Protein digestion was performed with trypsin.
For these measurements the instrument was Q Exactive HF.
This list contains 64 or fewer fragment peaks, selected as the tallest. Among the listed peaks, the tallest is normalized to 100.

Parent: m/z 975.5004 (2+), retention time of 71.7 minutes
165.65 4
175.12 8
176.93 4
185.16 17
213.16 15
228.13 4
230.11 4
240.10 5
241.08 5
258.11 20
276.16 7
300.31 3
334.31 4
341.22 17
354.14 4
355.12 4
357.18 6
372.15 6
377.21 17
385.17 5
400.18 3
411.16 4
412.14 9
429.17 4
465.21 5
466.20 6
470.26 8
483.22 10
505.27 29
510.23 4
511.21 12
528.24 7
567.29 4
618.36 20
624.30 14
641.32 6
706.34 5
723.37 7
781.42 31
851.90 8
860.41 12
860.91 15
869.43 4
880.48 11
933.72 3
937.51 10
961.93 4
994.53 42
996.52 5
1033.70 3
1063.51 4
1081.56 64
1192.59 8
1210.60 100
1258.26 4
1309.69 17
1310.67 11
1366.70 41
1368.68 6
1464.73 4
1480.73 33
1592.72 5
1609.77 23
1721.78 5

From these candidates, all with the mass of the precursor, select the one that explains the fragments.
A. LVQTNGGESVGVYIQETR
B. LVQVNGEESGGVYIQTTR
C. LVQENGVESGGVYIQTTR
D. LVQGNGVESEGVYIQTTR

Choose C, LVQENGVESGGVYIQTTR. How many b and y ions does each candidate match? 6 for A, 15 for B, 19 for C and 12 for D.

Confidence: secure
Explained peaks: {"175.12": "y1", "185.16": "a2", "213.16": "b2", "228.13": "VQ internal", "230.11": "QT internal", "240.10": "QE-H2O internal", "258.11": "QE internal", "276.16": "y2", "341.22": "b3", "354.14": "QEN-H2O internal", "357.18": "VQE internal", "372.15": "QEN internal", "377.21": "y3", "429.17": "QENG internal", "470.26": "b4", "505.27": "y4", "618.36": "y5", "624.30": "b6-NH3", "641.32": "b6", "723.37": "b7-NH3", "781.42": "y6", "860.41": "y16-H2O++", "860.91": "y16-NH3++", "869.43": "b8", "880.48": "y7", "937.51": "y8", "994.53": "y9", "1081.56": "y10", "1192.59": "y11-H2O", "1210.60": "y11", "1366.70": "y13", "1480.73": "y14", "1609.77": "y15"}